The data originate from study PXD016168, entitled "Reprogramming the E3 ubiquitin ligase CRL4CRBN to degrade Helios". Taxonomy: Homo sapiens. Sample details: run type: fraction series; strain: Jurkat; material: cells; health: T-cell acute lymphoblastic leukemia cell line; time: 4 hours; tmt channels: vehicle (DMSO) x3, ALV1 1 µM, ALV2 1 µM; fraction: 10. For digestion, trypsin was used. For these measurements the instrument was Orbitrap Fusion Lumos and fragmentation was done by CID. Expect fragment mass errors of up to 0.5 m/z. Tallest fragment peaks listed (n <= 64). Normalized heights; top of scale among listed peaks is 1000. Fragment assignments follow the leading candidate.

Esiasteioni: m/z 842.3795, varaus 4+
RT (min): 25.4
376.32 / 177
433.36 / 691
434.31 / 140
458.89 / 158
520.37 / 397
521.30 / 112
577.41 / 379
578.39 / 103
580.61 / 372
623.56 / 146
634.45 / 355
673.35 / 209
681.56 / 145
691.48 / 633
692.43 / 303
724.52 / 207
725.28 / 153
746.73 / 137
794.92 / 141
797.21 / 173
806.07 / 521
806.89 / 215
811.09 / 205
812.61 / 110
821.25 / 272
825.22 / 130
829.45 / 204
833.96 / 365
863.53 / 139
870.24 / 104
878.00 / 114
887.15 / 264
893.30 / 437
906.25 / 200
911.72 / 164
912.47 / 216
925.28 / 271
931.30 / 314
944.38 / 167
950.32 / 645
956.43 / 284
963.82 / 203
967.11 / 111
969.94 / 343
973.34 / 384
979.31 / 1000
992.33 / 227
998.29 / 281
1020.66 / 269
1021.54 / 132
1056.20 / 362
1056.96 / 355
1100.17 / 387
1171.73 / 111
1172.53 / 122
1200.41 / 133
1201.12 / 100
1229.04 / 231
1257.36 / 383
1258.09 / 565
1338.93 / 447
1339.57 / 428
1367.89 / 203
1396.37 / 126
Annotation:
376.32 y1
433.36 y2
520.37 y3
577.41 y4
634.45 y5
691.48 y6
458.89 b8²⁺
580.61 b11²⁺
724.52 b15²⁺
806.07 b16²⁺
1020.66 b21²⁺
1056.20 b22²⁺
1171.73 b25²⁺
1200.41 b26²⁺
1257.36 b28²⁺
1338.93 b29²⁺
434.31 y2+i
521.30 y3+i
578.39 y4+i
692.43 y6+i
Rank 1: [TMT6plex]-SHGGGSGFGGESGGSYGGGEEASGSGGGYGGGSGK[TMT6plex], probability 99%
Modifications: a TMT 6/10/11-plex tag on the N-terminus and a TMT 6/10/11-plex tag on K35
Explained intensity: 36%
Backbone bonds with an ion: 15 of 34
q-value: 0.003
From protein: Keratin, type I cytoskeletal 9 (KRT9, P35527)
Termini: one end was not made by the enzyme
Residues the ladder does not order: S1-F8, G9-E11, S12-S15, G17-E21, S23-S25